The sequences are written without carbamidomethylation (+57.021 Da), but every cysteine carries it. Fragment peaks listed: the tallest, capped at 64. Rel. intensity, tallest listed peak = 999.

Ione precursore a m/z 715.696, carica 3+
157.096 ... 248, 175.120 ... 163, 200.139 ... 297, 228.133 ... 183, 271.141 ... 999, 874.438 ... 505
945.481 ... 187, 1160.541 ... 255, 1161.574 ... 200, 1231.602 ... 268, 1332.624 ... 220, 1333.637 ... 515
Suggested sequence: GVNLGASTITANYDDVNKHR
Assignment confidence: probable, 90%
Modifications: none
Monoisotopic mass: 2144.0610 Da
Matched intensity: 65%
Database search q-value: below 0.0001
Protein match: Bifunctional protein GlmU (glmU, A0AAD3ZY69)
Observed mass: 2144.066 Da
Order not shown by the fragments: G1-V2, L4-I9, N12-H19
Annotated peaks:
ion	m/z
y(1)	175.120
y(9)	1160.541
y(10)	1231.602
y(11)	1332.624
b(2)	157.096
b(3)	271.141
int(NL-28)	200.139
int(NL)	228.133

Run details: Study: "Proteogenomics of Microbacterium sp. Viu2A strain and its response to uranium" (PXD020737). The biological source of the sample is Microbacterium sp. The sample: strain: Viu2A. The digesting enzyme was trypsin. MS used: Q Exactive HF.